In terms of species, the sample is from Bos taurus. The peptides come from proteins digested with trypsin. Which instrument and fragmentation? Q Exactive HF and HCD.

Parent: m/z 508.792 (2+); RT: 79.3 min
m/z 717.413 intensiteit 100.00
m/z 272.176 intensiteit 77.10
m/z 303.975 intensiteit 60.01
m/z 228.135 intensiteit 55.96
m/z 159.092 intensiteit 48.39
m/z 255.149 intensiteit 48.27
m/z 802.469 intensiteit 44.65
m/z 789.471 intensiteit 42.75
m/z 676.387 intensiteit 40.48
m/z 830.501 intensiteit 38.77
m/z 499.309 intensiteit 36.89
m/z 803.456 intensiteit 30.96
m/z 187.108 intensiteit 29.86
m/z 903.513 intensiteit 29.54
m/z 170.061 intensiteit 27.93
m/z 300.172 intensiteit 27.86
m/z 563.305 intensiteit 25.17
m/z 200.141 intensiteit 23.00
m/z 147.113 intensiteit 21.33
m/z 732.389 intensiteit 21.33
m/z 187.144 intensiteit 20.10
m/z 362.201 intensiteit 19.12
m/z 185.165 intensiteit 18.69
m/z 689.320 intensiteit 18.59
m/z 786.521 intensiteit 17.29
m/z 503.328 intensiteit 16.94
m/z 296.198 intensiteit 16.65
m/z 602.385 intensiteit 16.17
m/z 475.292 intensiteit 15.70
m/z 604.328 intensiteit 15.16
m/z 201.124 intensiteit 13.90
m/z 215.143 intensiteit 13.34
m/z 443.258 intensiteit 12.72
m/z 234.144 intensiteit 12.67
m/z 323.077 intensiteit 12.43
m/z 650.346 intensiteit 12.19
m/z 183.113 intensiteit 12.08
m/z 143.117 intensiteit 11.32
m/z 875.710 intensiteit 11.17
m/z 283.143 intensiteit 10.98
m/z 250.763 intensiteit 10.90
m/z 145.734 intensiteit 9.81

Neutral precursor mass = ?
Subtract 1.00728 from the m/z and multiply the result by 2: 1015.569 Da.

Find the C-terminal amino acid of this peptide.
K (lysine).

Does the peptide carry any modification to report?
No modification to report.

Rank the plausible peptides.
WLLELSQK
Match confidence: 0.99

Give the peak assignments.
717.413 -> y6+; 272.176 -> a2+; 159.092 -> W immonium; 830.501 -> y7+; 300.172 -> b2+; 147.113 -> y1+; 362.201 -> y3+; 475.292 -> y4+; 604.328 -> y5+
Probable co-eluting peptide: LNILDTLSK [z=2] - 228.135 -> b2+; 234.144 -> y2+; 563.305 -> y5+; 676.387 -> y6+; 789.471 -> y7+; 903.513 -> y8+